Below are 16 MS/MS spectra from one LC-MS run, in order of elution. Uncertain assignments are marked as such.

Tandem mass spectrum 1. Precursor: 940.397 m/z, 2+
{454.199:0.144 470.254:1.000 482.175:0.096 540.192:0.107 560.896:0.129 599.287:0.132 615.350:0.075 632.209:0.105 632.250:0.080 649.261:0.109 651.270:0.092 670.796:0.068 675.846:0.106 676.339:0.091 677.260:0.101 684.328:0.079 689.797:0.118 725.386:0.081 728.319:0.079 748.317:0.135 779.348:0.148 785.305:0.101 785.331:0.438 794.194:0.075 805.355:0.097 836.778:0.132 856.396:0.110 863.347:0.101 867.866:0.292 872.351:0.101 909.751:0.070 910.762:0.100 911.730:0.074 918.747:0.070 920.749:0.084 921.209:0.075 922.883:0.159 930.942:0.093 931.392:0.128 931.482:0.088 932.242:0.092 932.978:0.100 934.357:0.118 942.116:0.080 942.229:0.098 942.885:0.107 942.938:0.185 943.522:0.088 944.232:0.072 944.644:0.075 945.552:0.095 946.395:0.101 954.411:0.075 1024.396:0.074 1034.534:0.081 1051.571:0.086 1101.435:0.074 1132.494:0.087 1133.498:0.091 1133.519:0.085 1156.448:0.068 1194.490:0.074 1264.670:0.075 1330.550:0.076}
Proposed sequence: FYNN[Deamidated]HAFEEQEPPEK
Posterior probability: 40%
Alternatives: FYN[Deamidated]NHAFEEQEPPEK, probability 10%; another sequence or form, probability 50%
These differ only in where the modification sits.
Fragment matches for the leading candidate: y4 = 470.254; b4 = 540.192; y5 = 599.287; b10-H2O++ = 632.250; a5 = 649.261; y11++ = 670.796; b5 = 677.260; y12++ = 728.319; b6 = 748.317; y13++ = 785.331; y7 = 856.396; prec-H2O++ = 931.392; b8 = 1024.396; y9 = 1132.494; y9 isotope = 1133.498

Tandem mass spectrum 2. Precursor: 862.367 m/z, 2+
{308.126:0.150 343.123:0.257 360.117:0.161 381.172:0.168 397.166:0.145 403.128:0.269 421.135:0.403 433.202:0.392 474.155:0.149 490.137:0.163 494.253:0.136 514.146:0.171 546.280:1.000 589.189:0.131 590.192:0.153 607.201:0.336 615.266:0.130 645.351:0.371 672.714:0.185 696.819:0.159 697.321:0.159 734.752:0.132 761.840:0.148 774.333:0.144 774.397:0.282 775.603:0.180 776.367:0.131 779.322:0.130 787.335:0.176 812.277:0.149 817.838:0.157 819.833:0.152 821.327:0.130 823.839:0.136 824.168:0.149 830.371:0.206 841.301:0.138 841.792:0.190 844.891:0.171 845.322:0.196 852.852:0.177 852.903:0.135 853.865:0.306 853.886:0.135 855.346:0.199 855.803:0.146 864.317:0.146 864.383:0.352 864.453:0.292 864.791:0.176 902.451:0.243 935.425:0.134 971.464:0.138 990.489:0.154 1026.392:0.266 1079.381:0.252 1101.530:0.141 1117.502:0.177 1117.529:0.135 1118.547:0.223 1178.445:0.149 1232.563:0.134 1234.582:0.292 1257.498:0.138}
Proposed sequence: SDMSAN[Deamidated]QSQEVLEER
Posterior probability: 98%
Modifications: deamidation on N6
Molecular formula: C67H110N20O31S
Explained intensity: 36%
Fragment matches: b4-H2O = 403.128; b4 = 421.135; y3 = 433.202; b5-H2O = 474.155; y4 = 546.280; b6-H2O = 589.189; b6 = 607.201; y5 = 645.351; y6 = 774.397; prec-NH3++ = 853.865; y7 = 902.451; y8-H2O = 971.464; b10 = 1079.381; y9 = 1117.529; b11 = 1178.445; y10 = 1232.563

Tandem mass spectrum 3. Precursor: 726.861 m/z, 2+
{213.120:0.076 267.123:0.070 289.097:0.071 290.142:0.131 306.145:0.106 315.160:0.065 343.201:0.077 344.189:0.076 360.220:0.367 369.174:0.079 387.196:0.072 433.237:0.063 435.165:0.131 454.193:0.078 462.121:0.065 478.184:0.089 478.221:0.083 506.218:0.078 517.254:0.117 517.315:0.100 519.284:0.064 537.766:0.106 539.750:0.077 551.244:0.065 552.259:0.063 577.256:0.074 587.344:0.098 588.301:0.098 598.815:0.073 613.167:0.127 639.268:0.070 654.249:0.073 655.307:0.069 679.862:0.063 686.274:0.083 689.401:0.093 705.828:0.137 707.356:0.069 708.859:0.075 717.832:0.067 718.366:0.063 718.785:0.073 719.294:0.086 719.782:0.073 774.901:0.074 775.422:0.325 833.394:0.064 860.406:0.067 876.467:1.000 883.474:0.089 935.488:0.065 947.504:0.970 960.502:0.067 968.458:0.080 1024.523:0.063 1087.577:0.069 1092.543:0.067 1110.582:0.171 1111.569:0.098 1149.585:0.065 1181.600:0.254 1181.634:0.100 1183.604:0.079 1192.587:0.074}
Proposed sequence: GN[Deamidated]VAYATSTGGIVNK
Posterior probability: 95%
Modifications: deamidation on N2
Molecular formula: C62H101N17O23
Explained intensity: 42%
Fragment matches: y3 = 360.220; a5 = 478.221; b5 = 506.218; b6 = 577.256; y6 = 587.344; y8 = 775.422; y9 = 876.467; y10 = 947.504; y12 = 1181.600

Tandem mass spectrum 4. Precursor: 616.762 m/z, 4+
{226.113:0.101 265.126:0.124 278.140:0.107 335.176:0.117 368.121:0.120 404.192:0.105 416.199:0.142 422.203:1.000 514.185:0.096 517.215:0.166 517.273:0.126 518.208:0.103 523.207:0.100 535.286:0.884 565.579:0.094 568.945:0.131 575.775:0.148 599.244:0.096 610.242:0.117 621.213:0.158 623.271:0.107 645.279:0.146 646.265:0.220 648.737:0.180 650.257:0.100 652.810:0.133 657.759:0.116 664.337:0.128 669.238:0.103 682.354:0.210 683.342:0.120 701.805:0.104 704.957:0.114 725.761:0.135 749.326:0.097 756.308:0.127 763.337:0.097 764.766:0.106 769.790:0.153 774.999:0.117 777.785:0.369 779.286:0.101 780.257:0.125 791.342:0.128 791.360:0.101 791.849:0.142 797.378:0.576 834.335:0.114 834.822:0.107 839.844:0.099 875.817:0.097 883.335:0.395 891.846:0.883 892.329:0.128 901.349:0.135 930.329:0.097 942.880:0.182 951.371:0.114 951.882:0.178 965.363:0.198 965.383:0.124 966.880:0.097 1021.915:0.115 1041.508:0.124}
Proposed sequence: SDKGEEQC[Carbamidomethyl]QDHQ[Ammonia-loss]ELDFISGMK
Posterior probability: 40%
Alternatives: SDKGEEQC[Carbamidomethyl]Q[Ammonia-loss]DHQELDFISGMK, probability 25%; SDKGEEQ[Ammonia-loss]C[Carbamidomethyl]QDHQELDFISGMK, probability 10%; another sequence or form, probability 25%
These differ only in where the modification sits.
Fragment matches for the leading candidate: y3 = 335.176; y4-H2O = 404.192; y4 = 422.203; b5 = 517.215; y5-H2O = 517.273; b9-NH3++ = 523.207; y5 = 535.286; y10++ = 575.775; b6 = 646.265; b11-H2O++ = 648.737; b11++ = 657.759; y6-H2O = 664.337; y6 = 682.354; y12++ = 701.805; b7-H2O = 756.308; b13++ = 777.785; y7 = 797.378; b14++ = 834.335; b15-NH3++ = 883.335; b15++ = 891.846; b16++ = 965.383; b17++ = 1021.915

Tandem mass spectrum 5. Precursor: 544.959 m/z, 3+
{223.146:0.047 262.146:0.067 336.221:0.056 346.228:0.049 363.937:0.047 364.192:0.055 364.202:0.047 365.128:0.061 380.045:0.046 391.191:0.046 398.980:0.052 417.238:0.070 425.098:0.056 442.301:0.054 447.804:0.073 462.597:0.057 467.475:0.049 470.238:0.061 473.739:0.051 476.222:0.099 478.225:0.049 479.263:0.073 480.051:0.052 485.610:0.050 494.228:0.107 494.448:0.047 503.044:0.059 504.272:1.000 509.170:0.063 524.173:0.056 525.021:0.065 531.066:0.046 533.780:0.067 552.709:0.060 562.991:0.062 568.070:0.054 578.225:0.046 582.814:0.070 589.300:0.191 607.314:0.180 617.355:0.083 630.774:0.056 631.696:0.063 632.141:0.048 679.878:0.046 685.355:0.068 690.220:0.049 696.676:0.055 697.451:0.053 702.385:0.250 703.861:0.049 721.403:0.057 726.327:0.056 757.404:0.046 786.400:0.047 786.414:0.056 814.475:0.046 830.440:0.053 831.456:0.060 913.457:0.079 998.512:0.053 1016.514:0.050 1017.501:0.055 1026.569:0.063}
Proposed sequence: EQVHLIQN[Ammonia-loss]AIIESR
Posterior probability: 65%
Alternatives: EQVHLIQ[Ammonia-loss]NAIIESR, probability 5%; another sequence or form, probability 30%
These differ only in where the modification sits.
Fragment matches for the leading candidate: y2 = 262.146; y3 = 391.191; b4-H2O = 476.222; b4 = 494.228; y4 = 504.272; b5-H2O = 589.300; b5 = 607.314; y5 = 617.355; y12-NH3++ = 679.878; b6-H2O = 702.385; b7-H2O = 830.440; y8 = 913.457; b9-H2O = 998.512; b9 = 1016.514; y9 = 1026.569

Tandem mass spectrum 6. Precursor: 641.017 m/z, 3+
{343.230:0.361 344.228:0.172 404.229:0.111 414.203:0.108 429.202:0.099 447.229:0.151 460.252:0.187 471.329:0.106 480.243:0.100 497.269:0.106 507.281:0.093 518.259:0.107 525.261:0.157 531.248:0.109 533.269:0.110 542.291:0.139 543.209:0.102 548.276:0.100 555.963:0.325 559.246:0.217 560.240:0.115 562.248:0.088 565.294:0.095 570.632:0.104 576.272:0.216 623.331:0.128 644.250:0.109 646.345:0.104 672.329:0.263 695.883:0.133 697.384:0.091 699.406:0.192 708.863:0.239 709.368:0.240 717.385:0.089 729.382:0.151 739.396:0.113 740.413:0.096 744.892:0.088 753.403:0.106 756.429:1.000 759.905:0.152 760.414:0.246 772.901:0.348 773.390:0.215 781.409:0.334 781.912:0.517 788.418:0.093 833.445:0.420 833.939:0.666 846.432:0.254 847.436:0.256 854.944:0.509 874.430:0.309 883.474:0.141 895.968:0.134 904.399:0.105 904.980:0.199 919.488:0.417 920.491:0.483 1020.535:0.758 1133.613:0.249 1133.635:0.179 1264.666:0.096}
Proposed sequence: LVFGAK[Carbamyl]EITYGNNKPVK
Posterior probability: 60%
Alternatives: [Carbamyl]-LVFGAKEITYGNNKPVK, probability 20%; another sequence or form, probability 20%
These differ only in where the modification sits.
Fragment matches for the leading candidate: y3 = 343.230; internal GNNK = 414.203; internal GAK[Carbamyl]E = 429.202; internal FGAK[Carbamyl] = 447.229; y8++ = 460.252; y4 = 471.329; y6 = 699.406; y12-NH3++ = 708.863; y12-NH3++ isotope = 709.368; y12++ = 717.385; y7-NH3 = 739.396; y7 = 756.429; y14-NH3++ = 772.901; y14++ = 781.409; y14++ isotope = 781.912; b7 = 788.418; y15-NH3++ = 846.432; y15++ = 854.944; y16-NH3++ = 895.968; y8 = 919.488; y8 isotope = 920.491; y9 = 1020.535; y10 = 1133.613

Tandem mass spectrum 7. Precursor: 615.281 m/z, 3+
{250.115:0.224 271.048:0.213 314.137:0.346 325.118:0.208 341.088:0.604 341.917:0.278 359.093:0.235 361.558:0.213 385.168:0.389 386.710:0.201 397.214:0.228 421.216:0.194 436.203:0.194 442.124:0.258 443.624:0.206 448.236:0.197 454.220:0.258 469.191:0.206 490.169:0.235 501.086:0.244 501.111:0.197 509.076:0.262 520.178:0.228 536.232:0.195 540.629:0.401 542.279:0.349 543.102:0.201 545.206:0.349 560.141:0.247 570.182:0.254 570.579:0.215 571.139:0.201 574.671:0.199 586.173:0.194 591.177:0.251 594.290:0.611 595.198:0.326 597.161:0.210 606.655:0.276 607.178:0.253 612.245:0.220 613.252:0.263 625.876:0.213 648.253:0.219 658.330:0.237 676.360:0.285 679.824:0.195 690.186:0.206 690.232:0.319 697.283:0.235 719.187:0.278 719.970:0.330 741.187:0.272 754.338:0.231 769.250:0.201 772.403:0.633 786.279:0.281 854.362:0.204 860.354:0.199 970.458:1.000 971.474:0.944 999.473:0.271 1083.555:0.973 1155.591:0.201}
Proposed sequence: ESC[Carbamidomethyl]GGQAAIES[Dehydrated]PNLC[Carbamidomethyl]LR
Posterior probability: 35%
Alternatives: another sequence or form, probability 65%
Fragment matches: b3-H2O = 359.093; y6++ = 386.710; y7++ = 421.216; y3 = 448.236; y9++ = 542.279; y5-NH3 = 658.330; b7 = 690.232; y6 = 772.403; y8 = 970.458; y9 = 1083.555

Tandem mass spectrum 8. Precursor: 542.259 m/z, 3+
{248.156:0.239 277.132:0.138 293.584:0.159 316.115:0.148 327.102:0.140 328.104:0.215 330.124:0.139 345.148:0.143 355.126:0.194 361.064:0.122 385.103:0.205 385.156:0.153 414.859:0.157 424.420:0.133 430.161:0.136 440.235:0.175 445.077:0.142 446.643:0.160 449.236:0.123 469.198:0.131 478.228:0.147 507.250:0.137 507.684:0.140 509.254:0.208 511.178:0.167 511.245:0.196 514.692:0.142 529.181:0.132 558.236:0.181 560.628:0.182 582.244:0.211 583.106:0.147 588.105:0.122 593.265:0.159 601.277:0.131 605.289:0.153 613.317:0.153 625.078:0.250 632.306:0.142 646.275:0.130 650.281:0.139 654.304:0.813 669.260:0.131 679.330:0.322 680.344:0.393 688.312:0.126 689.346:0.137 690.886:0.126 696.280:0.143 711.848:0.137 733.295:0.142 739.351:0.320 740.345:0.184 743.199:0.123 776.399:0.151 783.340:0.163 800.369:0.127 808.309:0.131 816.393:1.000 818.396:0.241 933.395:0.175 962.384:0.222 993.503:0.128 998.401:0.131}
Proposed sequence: FGLSEAGFHTAC[Carbamidomethyl]VTK
Posterior probability: 75%
Alternatives: another sequence or form, probability 25%
Fragment matches: y2 = 248.156; y4 = 507.250; b6 = 605.289; y12++ = 654.304; y6 = 679.330; y14++ = 739.351; y7 = 816.393

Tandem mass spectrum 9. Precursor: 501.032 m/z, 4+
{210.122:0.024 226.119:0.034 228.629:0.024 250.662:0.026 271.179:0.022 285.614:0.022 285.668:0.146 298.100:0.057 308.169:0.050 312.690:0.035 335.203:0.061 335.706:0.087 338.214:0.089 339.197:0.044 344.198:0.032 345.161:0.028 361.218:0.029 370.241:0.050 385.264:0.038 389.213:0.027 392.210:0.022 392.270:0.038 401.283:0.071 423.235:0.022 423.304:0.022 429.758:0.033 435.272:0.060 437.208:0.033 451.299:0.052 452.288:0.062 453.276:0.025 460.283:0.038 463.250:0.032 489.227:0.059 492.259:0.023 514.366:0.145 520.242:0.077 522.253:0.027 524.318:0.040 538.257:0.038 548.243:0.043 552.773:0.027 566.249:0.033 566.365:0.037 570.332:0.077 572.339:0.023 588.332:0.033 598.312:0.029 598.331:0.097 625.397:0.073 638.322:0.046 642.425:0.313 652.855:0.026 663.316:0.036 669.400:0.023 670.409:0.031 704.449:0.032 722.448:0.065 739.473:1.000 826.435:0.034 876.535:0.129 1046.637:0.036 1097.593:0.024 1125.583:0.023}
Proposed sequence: QVKPYVE[Dehydrated]EGLHPQIIIR
Posterior probability: 25%
Alternatives: QVKPYVEE[Dehydrated]GLHPQIIIR, probability 5%; another sequence or form, probability 70%
These differ only in where the modification sits.
Fragment matches for the leading candidate: b2-H2O = 210.122; internal E[Dehydrated]EG = 298.100; internal GLH = 308.169; b3-H2O = 338.214; b3-NH3 = 339.197; y6++ = 370.241; internal KPY = 389.213; y3 = 401.283; b4-H2O = 435.272; internal EGLH = 437.208; b4 = 453.276; y4 = 514.366; b5-H2O = 598.331; y5-NH3 = 625.397; y5 = 642.425; y6-NH3 = 722.448; y6 = 739.473; b7 = 826.435; y7 = 876.535; y9 = 1046.637; a10 = 1097.593; b10 = 1125.583

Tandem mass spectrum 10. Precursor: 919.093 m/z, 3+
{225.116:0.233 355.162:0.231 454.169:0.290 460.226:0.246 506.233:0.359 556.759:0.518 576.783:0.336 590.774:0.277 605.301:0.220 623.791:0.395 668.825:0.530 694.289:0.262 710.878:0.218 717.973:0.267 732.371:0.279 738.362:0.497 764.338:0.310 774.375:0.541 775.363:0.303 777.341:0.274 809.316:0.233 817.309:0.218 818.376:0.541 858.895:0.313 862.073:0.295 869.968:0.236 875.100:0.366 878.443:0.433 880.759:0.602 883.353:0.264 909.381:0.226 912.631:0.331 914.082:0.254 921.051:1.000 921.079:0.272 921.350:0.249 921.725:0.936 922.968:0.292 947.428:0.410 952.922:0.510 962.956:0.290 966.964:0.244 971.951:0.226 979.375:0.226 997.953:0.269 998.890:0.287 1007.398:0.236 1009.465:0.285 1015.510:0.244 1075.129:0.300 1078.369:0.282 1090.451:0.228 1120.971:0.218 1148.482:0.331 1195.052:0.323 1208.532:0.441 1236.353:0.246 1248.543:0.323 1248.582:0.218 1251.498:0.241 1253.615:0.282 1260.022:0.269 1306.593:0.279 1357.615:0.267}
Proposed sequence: N[Deamidated]GPVHGMGPVGGFPNAGGHYIYLEADK
Posterior probability: 85%
Alternatives: another sequence or form, probability 15%
Modifications: deamidation on N1
Molecular formula: C124H179N33O37S
Explained intensity: 22%
Fragment matches: b5 = 506.233; y12++ = 668.825; b7 = 694.289; y6 = 738.362; y14++ = 774.375; y26+++ = 880.759; b10 = 947.428; b20++ = 952.922; b21++ = 1009.465; b13 = 1208.532; y11-NH3 = 1248.582

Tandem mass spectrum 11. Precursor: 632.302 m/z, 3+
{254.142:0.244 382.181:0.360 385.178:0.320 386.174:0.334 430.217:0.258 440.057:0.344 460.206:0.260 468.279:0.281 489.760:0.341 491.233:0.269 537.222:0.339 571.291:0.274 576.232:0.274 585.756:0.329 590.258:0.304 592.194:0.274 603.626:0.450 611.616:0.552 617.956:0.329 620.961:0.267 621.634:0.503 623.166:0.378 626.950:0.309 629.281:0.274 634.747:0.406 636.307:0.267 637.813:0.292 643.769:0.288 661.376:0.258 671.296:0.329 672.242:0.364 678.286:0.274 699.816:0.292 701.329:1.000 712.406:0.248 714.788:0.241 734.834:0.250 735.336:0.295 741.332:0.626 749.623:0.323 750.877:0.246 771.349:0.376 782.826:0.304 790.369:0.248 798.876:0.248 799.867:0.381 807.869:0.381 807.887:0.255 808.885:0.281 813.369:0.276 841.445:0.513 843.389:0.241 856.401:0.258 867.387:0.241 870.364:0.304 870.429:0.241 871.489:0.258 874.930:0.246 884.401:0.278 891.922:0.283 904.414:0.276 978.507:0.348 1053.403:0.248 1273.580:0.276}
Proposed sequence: no confident match

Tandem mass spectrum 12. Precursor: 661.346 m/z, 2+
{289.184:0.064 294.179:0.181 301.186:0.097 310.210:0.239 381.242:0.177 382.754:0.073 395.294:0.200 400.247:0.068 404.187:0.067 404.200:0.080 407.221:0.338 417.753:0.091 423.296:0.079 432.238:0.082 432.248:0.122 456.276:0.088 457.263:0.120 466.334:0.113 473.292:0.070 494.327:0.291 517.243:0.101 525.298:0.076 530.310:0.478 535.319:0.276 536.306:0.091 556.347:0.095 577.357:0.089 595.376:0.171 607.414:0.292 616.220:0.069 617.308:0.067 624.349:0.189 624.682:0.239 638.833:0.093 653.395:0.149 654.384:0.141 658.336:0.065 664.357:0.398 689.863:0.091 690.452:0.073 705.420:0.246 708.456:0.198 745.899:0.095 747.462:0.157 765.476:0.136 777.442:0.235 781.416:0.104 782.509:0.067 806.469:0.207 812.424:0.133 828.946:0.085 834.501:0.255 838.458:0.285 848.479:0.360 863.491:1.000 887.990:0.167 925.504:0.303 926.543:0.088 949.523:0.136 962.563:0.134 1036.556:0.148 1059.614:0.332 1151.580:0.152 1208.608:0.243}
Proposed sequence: ISKQ[Deamidated]EAQELFK
Posterior probability: 40%
Alternatives: another sequence or form, probability 60%
Fragment matches: y2 = 294.179; y4 = 536.306; b6 = 658.336; y5 = 664.357; y10 = 1208.608

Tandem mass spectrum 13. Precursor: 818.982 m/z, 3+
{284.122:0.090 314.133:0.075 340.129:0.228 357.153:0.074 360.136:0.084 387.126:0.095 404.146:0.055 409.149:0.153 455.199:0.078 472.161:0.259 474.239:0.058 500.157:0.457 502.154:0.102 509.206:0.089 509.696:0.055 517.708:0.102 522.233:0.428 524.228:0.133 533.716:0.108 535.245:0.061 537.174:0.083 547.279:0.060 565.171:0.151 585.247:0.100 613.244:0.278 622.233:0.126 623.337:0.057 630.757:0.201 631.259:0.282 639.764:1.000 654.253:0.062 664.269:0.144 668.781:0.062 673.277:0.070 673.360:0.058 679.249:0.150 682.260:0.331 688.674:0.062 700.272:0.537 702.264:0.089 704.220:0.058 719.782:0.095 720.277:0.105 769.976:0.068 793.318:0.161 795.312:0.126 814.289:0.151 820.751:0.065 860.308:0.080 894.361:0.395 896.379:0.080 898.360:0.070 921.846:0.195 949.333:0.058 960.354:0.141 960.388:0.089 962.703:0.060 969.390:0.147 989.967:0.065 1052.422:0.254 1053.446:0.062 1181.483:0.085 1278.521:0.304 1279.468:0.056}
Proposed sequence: C[Pyro-carbamidomethyl]PVC[Carbamidomethyl]LSMEGC[Carbamidomethyl]PEGTTEEMC[Carbamidomethyl]PK
Posterior probability: 70%
Alternatives: another sequence or form, probability 30%
Fragment matches: internal PEG = 284.122; b3 = 340.129; internal PVC[Carbamidomethyl] = 357.153; internal TEE = 360.136; internal C[Carbamidomethyl]PE = 387.126; a4 = 472.161; b4 = 500.157; y9-H2O++ = 517.708; a5 = 585.247; b5 = 613.244; y11-H2O++ = 630.757; y11-NH3++ = 631.259; y11++ = 639.764; y5 = 664.269; b6-H2O = 682.260; b6 = 700.272; y12++ = 719.782; y12++ isotope = 720.277; y6 = 793.318; y7 = 894.361; y16++ = 921.846; b8 = 960.354; y17-H2O++ = 969.390; y9 = 1052.422; y10 = 1181.483; y11 = 1278.521

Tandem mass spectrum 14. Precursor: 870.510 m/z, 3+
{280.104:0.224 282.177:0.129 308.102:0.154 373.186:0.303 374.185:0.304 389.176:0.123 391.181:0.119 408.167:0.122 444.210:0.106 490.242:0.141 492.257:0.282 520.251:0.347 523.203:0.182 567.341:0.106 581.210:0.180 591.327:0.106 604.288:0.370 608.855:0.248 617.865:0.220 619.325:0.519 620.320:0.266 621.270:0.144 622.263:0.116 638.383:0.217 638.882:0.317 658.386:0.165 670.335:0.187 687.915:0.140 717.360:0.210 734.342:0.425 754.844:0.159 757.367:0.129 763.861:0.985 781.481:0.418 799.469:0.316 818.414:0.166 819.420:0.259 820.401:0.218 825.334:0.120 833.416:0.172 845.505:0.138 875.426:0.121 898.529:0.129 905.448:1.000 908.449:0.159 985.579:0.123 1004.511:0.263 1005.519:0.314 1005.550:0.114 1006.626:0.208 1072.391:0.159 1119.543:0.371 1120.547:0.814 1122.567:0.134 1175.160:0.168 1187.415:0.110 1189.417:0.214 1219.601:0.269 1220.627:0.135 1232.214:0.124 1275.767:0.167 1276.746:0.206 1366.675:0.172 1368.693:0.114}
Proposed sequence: GVAGALRPLVQATVPATPKPPVLDLK at M+1
Posterior probability: 45%
Alternatives: another sequence or form, probability 55%
Fragment matches: b12++ = 567.341; b13-H2O++ = 608.855; b13++ = 617.865; y12++ = 638.383; y12++ isotope = 638.882; b14-H2O++ = 658.386; y13++ = 687.915; y7 = 781.481; y9 = 1006.626; y12 = 1275.767

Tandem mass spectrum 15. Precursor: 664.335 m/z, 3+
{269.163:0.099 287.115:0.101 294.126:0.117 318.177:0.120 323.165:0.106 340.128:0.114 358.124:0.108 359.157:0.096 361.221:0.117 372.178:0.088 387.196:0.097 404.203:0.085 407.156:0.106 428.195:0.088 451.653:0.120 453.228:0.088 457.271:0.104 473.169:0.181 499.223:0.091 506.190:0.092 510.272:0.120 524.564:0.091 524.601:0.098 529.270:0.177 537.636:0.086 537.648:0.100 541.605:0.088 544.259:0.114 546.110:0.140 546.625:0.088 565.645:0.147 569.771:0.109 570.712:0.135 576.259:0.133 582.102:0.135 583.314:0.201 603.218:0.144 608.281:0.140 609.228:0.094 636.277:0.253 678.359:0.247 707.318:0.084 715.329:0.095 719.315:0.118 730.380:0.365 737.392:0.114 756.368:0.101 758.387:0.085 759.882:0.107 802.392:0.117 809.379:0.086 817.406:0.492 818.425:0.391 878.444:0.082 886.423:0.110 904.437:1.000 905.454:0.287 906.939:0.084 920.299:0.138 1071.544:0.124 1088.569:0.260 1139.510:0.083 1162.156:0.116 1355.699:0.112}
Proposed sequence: LFGASC[Carbamidomethyl]PVAALSSFLT[Dehydrated]PDR
Posterior probability: 85%
Alternatives: another sequence or form, probability 15%
Modifications: carbamidomethylation on C6 and dehydration on T16
Molecular formula: C90H139N23O26S
Explained intensity: 40%
Fragment matches: b3 = 318.177; y3 = 387.196; internal C[Carbamidomethyl]PVA = 428.195; y5 = 583.314; a6 = 608.281; b6 = 636.277; y13++ = 678.359; b7-H2O = 715.329; y6 = 730.380; y14++ = 758.387; y7 = 817.406; y8-H2O = 886.423; y8 = 904.437; y10-NH3 = 1071.544; y10 = 1088.569; y13 = 1355.699

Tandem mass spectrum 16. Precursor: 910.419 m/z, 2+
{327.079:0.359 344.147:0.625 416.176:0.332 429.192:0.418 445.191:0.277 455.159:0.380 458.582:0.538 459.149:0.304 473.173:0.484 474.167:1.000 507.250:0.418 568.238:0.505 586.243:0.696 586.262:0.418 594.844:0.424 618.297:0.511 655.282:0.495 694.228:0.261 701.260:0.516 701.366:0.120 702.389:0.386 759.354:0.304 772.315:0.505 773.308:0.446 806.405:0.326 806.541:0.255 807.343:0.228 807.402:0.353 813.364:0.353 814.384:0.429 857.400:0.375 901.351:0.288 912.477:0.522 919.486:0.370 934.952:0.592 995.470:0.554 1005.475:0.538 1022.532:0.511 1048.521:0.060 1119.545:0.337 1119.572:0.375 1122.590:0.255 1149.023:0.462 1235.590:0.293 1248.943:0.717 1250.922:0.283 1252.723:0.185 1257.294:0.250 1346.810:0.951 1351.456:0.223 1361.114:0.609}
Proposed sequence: C[Pyro-carbamidomethyl]LTDLDAEIDALTQMK
Posterior probability: 35%
Alternatives: another sequence or form, probability 65%
Fragment matches: b4-H2O = 455.159; b4 = 473.173; y4 = 507.250; b5-H2O = 568.238; b5 = 586.262; b7 = 772.315; y7 = 806.405; b8 = 901.351; y8 = 919.486; y9 = 1048.521; y10 = 1119.572

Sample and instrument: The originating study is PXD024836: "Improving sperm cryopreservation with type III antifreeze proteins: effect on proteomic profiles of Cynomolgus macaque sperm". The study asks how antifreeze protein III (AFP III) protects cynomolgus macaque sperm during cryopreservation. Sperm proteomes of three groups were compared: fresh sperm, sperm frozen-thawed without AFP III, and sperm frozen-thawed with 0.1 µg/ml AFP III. Recorded for this sample: organism: Macaca fascicularis; material: sperm. enzyme=trypsin. MS used: timsTOF Pro.